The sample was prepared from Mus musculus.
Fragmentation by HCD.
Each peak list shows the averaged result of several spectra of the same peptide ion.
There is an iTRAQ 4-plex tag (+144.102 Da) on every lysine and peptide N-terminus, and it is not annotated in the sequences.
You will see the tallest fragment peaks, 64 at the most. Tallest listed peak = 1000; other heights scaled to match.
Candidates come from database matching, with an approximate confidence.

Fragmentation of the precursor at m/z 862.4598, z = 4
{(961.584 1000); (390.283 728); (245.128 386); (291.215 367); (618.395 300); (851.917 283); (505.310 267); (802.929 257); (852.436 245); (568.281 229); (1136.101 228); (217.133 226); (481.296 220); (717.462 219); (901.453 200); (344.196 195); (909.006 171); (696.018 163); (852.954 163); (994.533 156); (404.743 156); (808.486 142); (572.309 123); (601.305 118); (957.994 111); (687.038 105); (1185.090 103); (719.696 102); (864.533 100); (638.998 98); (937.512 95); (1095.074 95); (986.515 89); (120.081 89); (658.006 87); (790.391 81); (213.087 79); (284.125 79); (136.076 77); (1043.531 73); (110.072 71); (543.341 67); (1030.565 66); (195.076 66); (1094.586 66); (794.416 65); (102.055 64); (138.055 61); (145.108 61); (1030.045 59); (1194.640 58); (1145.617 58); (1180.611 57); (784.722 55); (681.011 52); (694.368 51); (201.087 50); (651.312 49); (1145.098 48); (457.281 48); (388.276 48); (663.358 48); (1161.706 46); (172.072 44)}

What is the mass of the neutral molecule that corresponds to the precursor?
Mass (neutral) 3445.810 Da, computed as (m/z − 1.00728) × 4.

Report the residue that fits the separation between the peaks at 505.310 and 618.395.
Between the peaks lies a gap of 113.085, matching leucine or isoleucine (L/I), for which the residue mass is 113.084.

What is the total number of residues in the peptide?
The peptide is 28 residues long.

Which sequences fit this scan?
IERPVS[Phospho]PLRDAEDVLGNAETVPFVLDVK (very high, 99%)

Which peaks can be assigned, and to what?
291.22: y1; 390.28: y2; 505.31: y3; 618.40: y4; 717.46: y5; 864.53: y6; 961.58: y7; 481.30: y7++; 1161.71: y9; 1030.57: y18++; 543.34: b3; 694.37: b10++; 851.92: b13++; 568.28: b13+++; 901.45: b14++; 601.31: b14+++; 957.99: b15++; 639.00: b15+++; 658.01: b16+++; 1043.53: b17++; 696.02: b17+++; 719.70: b18+++; 808.49: b6-H3PO4; 404.74: b6-H3PO4++; 802.93: b13-H3PO4++; 909.01: b15-H3PO4++; 937.51: b16-H3PO4++; 994.53: b17-H3PO4++; 1094.59: b19-H3PO4++; 1145.10: b20-H3PO4++; 1185.09: b20-H2O++; 1194.64: b21-H3PO4++; 172.07: int GN; 201.09: int AE; 217.13: int PF-CO; 245.13: int PF; 344.20: int VPF; 457.28: int PFVL; 572.31: int PFVLD; 102.06: imm E; 120.08: imm F; 145.11: tag ion; 1095.07: b19-H3PO4++ 13C; 1145.62: b20-H3PO4++ 13C

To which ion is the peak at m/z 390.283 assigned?
m/z 390.283 is identified as y2, representing the last 2 residues (VK), charge 1+.